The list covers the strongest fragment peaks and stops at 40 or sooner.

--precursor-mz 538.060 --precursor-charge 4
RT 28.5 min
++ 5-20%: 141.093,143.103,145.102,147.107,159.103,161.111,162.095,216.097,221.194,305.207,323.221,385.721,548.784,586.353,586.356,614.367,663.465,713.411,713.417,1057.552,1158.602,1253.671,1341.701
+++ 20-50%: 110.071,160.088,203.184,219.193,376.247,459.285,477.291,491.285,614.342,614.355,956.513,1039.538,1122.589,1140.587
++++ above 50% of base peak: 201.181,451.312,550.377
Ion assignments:
y1+: 451.312
y2+: 550.377
b9-H2O+: 1140.587
b7+: 956.513
imm H: 110.071
b8-H2O+: 1039.538
b2+: 477.291
b3+: 614.355
b1+: 376.247
b2-H2O+: 459.285
b5++: 385.721
y3+: 663.465
b9+: 1158.602
int SQ: 216.097
b10-H2O+: 1253.671
a3+: 586.356
b8+: 1057.552
b4+: 713.417
Candidates, best first:
* [iTRAQ8plex]-ATHVGADTTLSQIVK[iTRAQ8plex]	very strong
Modifications: an iTRAQ 8-plex tag on the N-terminus and an iTRAQ 8-plex tag on K15
Theoretical neutral mass: 2148.2364 Da
Share of listed intensity explained: 55%
Cleavages seen: 11 of 14
Organism: Mus musculus
Measured neutral mass: 2148.211 Da
Order taken from the database: A6-D7, L10-Q12

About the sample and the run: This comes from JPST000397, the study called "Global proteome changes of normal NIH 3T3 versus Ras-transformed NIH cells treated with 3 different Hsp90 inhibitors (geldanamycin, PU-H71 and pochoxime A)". Biological source: Mus musculus. Recorded for this sample: material: cultured fibroblast cells; time: 24 h treatment; medium: DMEM with 10% fetal bovine serum; mixed in run: normal NIH-3T3 and Ras-transformed NIH-3T3 cells treated with vehicle (DMSO), geldanamycin, PU-H71 or pochoxime A. Enzyme: trypsin. MS instrument: TripleTOF 5600.